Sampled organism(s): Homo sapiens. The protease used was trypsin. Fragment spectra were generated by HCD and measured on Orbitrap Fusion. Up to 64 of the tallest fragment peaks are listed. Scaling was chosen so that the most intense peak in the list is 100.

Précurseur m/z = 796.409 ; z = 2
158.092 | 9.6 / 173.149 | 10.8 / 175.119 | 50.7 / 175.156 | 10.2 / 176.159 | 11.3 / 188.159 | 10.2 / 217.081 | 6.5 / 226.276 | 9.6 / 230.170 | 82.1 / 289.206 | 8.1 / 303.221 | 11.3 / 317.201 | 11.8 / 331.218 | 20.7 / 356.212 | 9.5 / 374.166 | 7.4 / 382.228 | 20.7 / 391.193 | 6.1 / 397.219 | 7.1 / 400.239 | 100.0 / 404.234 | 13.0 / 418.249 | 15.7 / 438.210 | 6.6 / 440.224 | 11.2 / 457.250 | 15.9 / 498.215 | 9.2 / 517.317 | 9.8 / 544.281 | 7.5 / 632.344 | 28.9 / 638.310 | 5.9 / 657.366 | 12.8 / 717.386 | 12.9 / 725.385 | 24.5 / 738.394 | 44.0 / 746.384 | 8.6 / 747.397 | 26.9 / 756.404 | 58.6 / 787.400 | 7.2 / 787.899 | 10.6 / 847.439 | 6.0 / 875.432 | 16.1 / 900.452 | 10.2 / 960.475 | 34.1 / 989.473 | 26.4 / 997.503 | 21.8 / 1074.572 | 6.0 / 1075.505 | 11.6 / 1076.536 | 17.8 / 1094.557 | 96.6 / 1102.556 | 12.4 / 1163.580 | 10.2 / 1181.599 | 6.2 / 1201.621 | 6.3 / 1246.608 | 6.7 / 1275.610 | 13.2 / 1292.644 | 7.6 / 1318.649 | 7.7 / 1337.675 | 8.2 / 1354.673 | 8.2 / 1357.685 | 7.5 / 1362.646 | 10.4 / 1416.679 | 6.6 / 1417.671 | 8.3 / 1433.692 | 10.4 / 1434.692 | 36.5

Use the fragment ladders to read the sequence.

Neutral mass 1590.803 Da (precursor m/z 796.409, 2+).

y ions read from the C-terminal end; the starting point is water plus a proton (19.018):
y1 175.119: +156.101 = R
y3 391.193: +216.074 = possibly D + T, or E + S (order not shown)
y? 717.386: +326.193 = an open gap
y? 960.475: +243.089 = possibly D + Q, or E + N, or G + W (order not shown)
y? 1075.505: +115.030 = D
y? 1275.610: +200.105 = possibly L/I + S, or T + V (order not shown)
Taking the last y ion from MH+ leaves 316.20 = S with the terminal +229.16

b ladder, read from the N-terminal end, beginning with a proton (1.007):
b1 317.201: +316.194 = S with the terminal +229.16
b2 404.234: +87.033 = S
b3 517.317: +113.083 = L/I
b4 632.344: +115.027 = D
b5 746.384: +114.040 = N
b6 875.432: +129.048 = E
b7 989.473: +114.041 = N
b8 1102.556: +113.083 = L/I
b9 1201.621: +99.065 = V
What is left from the last b ion to MH+ less water: 372.18 = an open gap

Result: [+229.1629]-SSLDNENLV(216.074 Da)R, incomplete where a mass is shown. Leu and Ile weigh the same, so both are written L.

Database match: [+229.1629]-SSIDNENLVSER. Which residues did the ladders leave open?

Gap 216.074 -> SE (216.075)
The whole peptide comes to 1590.805 Da, against 1590.803 measured.

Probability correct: 0.99
Ion assignments: y1-NH3 = 158.092, y1 = 175.119, whole tag = 230.170, a1 = 289.206, b1 = 317.201, y3-NH3 = 374.166, y3 = 391.193, b2 = 404.234, b3 = 517.317, b4 = 632.344, y11 2+ = 638.310, y6 = 717.386, b5 = 746.384, precursor-H2O 2+ = 787.400, precursor-NH3 2+ = 787.899, a6 = 847.439, b6 = 875.432, y8 = 960.475, b7 = 989.473, y9 = 1075.505, b8 = 1102.556, b9 = 1201.621, y11 = 1275.610